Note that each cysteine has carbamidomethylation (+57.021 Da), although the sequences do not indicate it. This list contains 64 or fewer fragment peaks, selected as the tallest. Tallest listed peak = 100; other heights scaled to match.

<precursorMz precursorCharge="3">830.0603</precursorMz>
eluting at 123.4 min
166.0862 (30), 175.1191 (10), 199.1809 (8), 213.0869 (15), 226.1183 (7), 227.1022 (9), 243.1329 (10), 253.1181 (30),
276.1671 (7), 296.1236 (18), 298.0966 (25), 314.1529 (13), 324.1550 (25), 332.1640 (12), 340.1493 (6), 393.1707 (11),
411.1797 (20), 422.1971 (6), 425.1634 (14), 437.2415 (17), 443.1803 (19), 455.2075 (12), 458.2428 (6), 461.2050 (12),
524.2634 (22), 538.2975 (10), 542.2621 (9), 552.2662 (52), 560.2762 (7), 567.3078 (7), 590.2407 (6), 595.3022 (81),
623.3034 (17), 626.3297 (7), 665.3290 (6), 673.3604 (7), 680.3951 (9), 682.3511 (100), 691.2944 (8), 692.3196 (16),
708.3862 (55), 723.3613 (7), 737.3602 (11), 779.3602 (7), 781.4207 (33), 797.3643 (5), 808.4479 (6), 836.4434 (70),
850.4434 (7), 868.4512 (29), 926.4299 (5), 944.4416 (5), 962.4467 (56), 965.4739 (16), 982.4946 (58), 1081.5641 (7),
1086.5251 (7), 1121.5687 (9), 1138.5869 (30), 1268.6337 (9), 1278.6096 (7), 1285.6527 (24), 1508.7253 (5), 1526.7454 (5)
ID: HCILAIQPDTEFTPPELDASSF
Estimated confidence: 0.98
Competing matches: none
Elemental formula: C111H166N26O37S | Calculated monoisotopic mass: 2487.1628 Da | Mass error: -1.5 ppm | Explained intensity: 50% | Backbone bonds with an ion: 11 of 21 | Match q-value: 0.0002 | Peptide ends: one end was not made by the enzyme
Annotation: 166.0862: y1; 253.1181: y2; 298.0966: b2; 324.1550: internal-PPE; 340.1493: y3; 393.1707: b3-H2O; 411.1797: b3; 437.2415: internal-PPEL; 443.1803: internal-PDTE; 458.2428: b8-H2O++; 524.2634: b4; 552.2662: internal-PPELD; 567.3078: a5; 590.2407: internal-PDTEF; 595.3022: b5; 623.3034: internal-PPELDA; 680.3951: a6; 691.2944: internal-PDTEFT; 708.3862: b6; 808.4479: a7; 836.4434: b7; 944.4416: y9-H2O; 962.4467: y9; 1278.6096: b11; 1508.7253: b13-H2O

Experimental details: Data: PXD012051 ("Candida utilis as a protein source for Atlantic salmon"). Taxon: Salmo salar. The peptides come from proteins digested with trypsin. Instrument for these spectra: Q Exactive.